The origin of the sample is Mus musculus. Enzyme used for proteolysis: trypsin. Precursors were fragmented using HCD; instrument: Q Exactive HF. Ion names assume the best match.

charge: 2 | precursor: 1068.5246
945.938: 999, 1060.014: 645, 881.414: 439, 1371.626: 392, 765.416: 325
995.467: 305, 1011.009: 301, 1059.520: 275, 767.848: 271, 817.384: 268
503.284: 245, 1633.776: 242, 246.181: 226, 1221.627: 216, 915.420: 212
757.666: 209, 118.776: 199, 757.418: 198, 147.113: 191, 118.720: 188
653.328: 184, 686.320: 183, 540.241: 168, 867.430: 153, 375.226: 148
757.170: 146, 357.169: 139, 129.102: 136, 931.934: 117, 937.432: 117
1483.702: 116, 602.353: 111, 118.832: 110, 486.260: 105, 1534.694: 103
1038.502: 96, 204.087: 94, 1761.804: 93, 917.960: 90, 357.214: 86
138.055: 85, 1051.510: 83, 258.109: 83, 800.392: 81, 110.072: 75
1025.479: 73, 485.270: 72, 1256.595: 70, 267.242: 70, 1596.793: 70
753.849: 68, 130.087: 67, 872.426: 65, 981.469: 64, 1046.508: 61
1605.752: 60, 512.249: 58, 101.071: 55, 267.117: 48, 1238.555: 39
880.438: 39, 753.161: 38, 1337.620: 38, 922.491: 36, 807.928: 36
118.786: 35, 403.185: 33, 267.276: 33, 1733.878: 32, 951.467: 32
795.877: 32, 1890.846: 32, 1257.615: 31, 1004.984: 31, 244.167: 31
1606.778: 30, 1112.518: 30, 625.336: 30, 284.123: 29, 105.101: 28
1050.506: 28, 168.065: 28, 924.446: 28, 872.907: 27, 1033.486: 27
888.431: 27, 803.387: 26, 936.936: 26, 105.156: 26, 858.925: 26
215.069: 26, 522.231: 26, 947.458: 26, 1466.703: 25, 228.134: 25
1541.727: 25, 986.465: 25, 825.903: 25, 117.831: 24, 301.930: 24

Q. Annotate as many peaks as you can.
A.
  101.071 Imm-Q
  110.072 Imm-H
  129.102 y1-H2O
  130.087 y1-NH3
  147.113 y1
  228.134 int VQ
  246.181 y2
  258.109 int QE
  284.123 b3-H2O
  357.214 y3-H2O
  375.226 y3
  403.185 b4
  485.270 y4-H2O
  486.260 y4-NH3
  503.284 y4
  512.249 a5
  522.231 b5-H2O
  540.241 b5
  602.353 y5
  653.328 b6
  686.320 b12^2
  765.416 y6
  767.848 b13^2
  800.392 b7
  817.384 b14^2
  858.925 y14-NH3^2
  867.430 y14^2
  872.907 b15-NH3^2
  880.438 y7
  881.414 b15^2
  915.420 b8
  917.960 y15^2
  936.936 b16-H2O^2
  937.432 b16-NH3^2
  945.938 b16^2
  951.467 y8
  986.465 b17-H2O^2
  995.467 b17^2
  1011.009 y17^2
  1059.520 precursor-H2O^2
  1060.014 precursor-NH3^2
  1221.627 y10
  1256.595 b11
  1371.626 b12
  1466.703 y12-NH3
  1483.702 y12
  1534.694 b13
  1596.793 y13
  1633.776 b14
  1733.878 y14
  1761.804 b15
  1890.846 b16

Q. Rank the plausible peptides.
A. DSVTHLFDRNADYVQEVK 99%

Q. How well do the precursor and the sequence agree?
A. We calculate m/z 1068.5214, so the error is +2.9 ppm.

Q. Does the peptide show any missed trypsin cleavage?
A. The count is 1, after R9.

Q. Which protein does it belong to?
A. Synaptic vesicle membrane protein VAT-1 homolog-like (Vat1l, Q80TB8), residues 221 to 238 (other genes whose proteins hold it: 1).

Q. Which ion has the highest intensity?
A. The annotation at m/z 945.938 is b16^2, which stands for the first 16 residues (DSVTHLFDRNADYVQE), charge 2+.